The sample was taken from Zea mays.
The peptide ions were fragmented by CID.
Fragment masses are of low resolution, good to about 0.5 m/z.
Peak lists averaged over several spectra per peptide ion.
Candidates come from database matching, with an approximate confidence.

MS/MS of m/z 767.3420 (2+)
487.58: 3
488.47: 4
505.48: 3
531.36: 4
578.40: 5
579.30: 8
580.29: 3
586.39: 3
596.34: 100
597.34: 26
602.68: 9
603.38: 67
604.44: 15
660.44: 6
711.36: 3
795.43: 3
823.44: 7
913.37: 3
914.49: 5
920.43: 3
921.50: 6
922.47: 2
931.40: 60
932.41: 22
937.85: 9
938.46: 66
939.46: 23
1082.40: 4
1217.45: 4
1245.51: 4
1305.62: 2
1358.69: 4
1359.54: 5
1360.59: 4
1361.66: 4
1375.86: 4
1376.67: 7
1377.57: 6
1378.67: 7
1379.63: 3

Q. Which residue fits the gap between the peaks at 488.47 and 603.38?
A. For a gap of 114.91, the match is aspartate (D), with residue mass 115.03.

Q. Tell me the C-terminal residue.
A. Arginine [R].

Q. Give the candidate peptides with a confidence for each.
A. (+229.16)-SGNDGYDSGYNR - 99%

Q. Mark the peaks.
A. 488.47 = b3; 578.40 = y5-H2O; 579.30 = y5-NH3; 580.29 = y5-NH3 13C; 586.39 = b4-NH3; 596.34 = y5; 597.34 = y5 13C; 603.38 = b4; 604.44 = b4 13C; 660.44 = b5; 711.36 = y6; 795.43 = a6; 823.44 = b6; 913.37 = y8-H2O; 914.49 = y8-NH3; 920.43 = b7-H2O; 921.50 = b7-NH3; 922.47 = b7-NH3 13C; 931.40 = y8; 932.41 = y8 13C; 938.46 = b7; 939.46 = b7 13C; 1082.40 = b9; 1217.45 = y11; 1245.51 = b10; 1359.54 = b11; 1360.59 = b11 13C

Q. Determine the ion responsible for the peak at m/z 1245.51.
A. The signal at m/z 1245.51 corresponds to b10, namely the first 10 residues (SGNDGYDSGY), charge 1+.